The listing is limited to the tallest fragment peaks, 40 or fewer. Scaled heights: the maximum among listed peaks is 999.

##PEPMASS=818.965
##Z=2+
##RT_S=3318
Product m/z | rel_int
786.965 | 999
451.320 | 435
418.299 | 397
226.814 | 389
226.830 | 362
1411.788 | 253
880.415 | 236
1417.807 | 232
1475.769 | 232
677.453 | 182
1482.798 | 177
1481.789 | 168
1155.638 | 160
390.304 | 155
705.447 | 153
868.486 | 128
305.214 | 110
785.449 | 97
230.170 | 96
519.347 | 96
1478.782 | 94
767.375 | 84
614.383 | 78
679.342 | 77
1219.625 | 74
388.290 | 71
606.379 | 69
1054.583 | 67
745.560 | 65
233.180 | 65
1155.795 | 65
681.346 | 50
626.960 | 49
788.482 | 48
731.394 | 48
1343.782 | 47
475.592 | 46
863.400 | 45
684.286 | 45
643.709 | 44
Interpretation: [+304.2071]-ITSVM[+15.9949]GNYK[+304.2071]
Certainty: very strong
Other contenders: none close
Mods: a TMTpro tag on the N-terminus, oxidation on M5 and a TMTpro tag on K9
Source protein: Porin (Bd0574, Q6MQA4)
Residues: 303-311
Order not fixed by the main ion series: G6-N7
Assigned peaks:
305.21	whole tag
390.30	a1+
418.30	b1+
451.32	y1+
519.35	b2+
606.38	b3+
614.38	y2+
677.45	a4+
705.45	b4+
785.45	y4+
786.97	p-CH4SO++
788.48	b5-CH4SO+
868.49	y5-CH4SO+
1054.58	y7-CH4SO+
1155.64	y8-CH4SO+
1219.63	y8+

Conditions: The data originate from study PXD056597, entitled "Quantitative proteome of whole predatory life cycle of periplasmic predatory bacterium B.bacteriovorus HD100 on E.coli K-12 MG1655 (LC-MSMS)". The sample was obtained from Bdellovibrio bacteriovorus HD100. Sample details: strain: HD100 and K-12 MG1655; material: cell pellet; genotype: wild type; medium: Ca/HEPES buffer. The peptides come from proteins digested with trypsin. Acquired on Orbitrap Fusion Lumos.